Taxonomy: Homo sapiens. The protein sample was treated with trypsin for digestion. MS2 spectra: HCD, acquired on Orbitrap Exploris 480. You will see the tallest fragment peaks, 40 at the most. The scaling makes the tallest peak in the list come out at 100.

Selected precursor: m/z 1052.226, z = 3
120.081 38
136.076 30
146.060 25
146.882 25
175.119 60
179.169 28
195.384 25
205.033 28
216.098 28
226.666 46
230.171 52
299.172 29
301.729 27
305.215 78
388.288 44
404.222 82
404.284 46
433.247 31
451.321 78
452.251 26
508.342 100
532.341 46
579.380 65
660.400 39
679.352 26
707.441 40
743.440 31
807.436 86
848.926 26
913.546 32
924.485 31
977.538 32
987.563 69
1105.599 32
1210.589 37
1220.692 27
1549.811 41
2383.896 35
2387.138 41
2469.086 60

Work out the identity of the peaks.
| m/z | ion |
|---|---|
| 451.32 | y1 +K(+304.21) |
| 508.34 | y2 +G |
| 579.38 | y3 +A |
| 707.44 | y4 +Q |
| 404.28 | b1 +(+304.21)-V |
| 532.34 | b2 +Q |
| 660.40 | b3 +Q |
| 807.44 | b4 +M(+15.99) |
| 977.54 | b6 +IG |
| 1105.60 | b7 +Q |
| 743.44 | b4-CH4SO |
| 913.55 | b6-CH4SO |
| 299.17 | IGQ internal |
| 305.22 | tag ion |

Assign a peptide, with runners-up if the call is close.
(+304.21)-VQQM(+15.99)IGQIDGLISQLEMDQQAGK(+304.21)
Confidence in the match: 99%

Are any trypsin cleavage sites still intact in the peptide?
No.

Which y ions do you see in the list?
y1, y2, y3 and y4.

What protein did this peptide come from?
Mitochondrial proton/calcium exchanger protein (LETM1, O95202), residues 612 to 634.